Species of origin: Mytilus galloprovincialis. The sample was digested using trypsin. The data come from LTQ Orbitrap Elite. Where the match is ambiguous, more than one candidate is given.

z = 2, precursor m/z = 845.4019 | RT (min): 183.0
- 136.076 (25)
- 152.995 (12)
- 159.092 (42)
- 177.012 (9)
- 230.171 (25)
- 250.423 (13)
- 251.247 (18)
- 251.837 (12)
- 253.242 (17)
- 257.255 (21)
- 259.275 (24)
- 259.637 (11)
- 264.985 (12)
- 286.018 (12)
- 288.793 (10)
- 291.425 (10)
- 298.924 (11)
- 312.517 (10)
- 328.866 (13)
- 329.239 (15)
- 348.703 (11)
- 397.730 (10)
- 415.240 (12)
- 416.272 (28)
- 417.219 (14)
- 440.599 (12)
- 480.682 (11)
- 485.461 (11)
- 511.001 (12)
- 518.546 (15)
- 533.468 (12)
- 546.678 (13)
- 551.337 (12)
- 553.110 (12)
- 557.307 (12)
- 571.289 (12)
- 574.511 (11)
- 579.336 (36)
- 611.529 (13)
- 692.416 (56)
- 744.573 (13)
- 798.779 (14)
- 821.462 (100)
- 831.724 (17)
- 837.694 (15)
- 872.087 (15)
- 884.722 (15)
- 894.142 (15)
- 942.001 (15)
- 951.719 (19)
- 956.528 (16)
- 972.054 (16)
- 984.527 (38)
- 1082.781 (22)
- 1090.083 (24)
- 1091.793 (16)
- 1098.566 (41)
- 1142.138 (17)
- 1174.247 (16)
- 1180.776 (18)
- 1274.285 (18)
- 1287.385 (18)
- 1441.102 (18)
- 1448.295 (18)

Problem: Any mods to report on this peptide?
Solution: Yes, this peptide carries a TMT 6/10/11-plex tag on the N-terminus.

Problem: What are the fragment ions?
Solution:
imm Y 136.076
imm W 159.092
tag ion 230.171
b1 329.239
b2 416.272
a3 551.337
b3 579.336
b4 692.416
b5 821.462
a6 956.528
b6 984.527
b7 1098.566

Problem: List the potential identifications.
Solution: (+229.16)-VSYLEYNWGTND [almost certain]

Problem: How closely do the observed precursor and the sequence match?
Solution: Against the calculated m/z of 845.4015, the error is +0.4 ppm.

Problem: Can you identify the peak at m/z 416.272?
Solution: At m/z 416.272: b2, corresponding to the first 2 residues (VS), charge 1+.

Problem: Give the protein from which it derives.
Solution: DEP domain-containing protein (MGAL_10B033962, A0A8B6E0F9), residues 510 to 521.